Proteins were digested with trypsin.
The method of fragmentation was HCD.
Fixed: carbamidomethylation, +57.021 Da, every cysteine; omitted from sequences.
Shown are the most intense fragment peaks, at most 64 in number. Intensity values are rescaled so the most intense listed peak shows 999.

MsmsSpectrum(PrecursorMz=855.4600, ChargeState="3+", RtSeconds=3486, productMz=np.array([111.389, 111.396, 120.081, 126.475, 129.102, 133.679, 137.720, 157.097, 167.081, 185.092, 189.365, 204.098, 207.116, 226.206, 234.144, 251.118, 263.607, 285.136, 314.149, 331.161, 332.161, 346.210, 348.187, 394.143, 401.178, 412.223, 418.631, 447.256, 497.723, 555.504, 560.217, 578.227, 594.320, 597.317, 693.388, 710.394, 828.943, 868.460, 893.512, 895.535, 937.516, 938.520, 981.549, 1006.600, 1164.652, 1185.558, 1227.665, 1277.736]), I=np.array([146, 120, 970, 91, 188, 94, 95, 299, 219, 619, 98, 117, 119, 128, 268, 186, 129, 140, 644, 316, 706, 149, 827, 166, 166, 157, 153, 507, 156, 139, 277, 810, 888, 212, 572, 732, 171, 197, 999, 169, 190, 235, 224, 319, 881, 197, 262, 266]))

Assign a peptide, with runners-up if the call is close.
PSFMDLPKSHFISALTVVFVNSK
Assignment confidence: very strong, 99%

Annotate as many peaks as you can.
120.081,immonium F
129.102,y(1)-H2O
157.097,a(2)
167.081,b(2)-H2O
185.092,b(2)
234.144,y(2)
285.136,internal-HF
314.149,b(3)-H2O
331.161,y(3)-NH3
332.161,b(3)
346.210,internal-VVF
348.187,y(3)
394.143,internal-FMD
447.256,y(4)
560.217,b(5)-H2O
578.227,b(5)
594.320,y(5)
597.317,internal-PKSHF
693.388,y(6)
710.394,internal-PKSHFI
893.512,y(8)
937.516,y(17)^2
1006.600,y(9)
1164.652,y(11)
1277.736,y(12)

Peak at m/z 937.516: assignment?
m/z 937.516 is labelled y(17)^2, which refers to the last 17 residues (PKSHFISALTVVFVNSK), charge 2+.

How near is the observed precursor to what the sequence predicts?
Referenced to the computed m/z of 855.4576, the error is +2.8 ppm.

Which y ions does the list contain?
y2, y3, y4, y5, y6, y8, y9, y11, y12 and y17.

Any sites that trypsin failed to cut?
Yes; the enzyme missed 1, after K8.